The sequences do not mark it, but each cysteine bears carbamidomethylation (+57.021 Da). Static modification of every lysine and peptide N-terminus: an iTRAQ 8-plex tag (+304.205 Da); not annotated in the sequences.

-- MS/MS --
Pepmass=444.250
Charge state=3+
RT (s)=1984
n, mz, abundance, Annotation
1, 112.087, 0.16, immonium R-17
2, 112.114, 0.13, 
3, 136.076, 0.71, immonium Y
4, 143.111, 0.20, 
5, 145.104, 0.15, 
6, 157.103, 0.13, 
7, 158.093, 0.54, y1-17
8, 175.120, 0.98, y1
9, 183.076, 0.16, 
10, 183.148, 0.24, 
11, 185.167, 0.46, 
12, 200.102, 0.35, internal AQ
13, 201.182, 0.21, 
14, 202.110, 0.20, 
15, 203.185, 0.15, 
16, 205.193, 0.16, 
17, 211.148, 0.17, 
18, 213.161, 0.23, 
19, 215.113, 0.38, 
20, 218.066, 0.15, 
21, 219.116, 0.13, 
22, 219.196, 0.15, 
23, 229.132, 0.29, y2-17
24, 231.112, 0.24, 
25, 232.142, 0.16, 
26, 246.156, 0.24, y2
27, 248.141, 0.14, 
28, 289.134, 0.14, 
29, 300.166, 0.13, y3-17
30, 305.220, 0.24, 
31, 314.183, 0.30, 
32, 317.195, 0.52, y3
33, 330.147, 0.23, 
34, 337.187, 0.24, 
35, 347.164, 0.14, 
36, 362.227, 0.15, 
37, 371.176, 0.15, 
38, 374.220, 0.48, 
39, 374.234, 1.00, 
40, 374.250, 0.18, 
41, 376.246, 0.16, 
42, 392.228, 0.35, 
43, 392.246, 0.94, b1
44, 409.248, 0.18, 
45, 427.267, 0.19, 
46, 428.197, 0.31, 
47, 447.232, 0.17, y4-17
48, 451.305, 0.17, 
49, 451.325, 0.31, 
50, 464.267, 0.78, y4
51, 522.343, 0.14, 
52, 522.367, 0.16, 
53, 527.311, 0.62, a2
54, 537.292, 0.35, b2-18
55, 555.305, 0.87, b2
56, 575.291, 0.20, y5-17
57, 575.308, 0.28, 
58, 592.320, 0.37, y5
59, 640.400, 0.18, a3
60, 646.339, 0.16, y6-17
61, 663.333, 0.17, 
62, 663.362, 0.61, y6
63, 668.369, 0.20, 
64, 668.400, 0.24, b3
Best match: SYLAQFAAR (very strong, 99%)
Modified residues: only the fixed ones
Elemental formula: C54[13C]7H95N16[15N]O16
Calculated mass: 1329.7348 Da
Matched intensity: 49%
Bond coverage: 8 of 8
Protein: Eukaryotic translation initiation factor 4 gamma 2 (EIF4G2, A0ABI7YNH9)
Residues: 641-649
Measured neutral mass: 1329.728 Da

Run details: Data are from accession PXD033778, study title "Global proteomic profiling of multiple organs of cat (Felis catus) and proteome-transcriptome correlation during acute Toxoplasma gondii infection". Sampled organism(s): Felis catus. Conditions of this sample: time: 7 days post-infection. The peptides come from proteins digested with trypsin. Instrument for these spectra: TripleTOF 5600.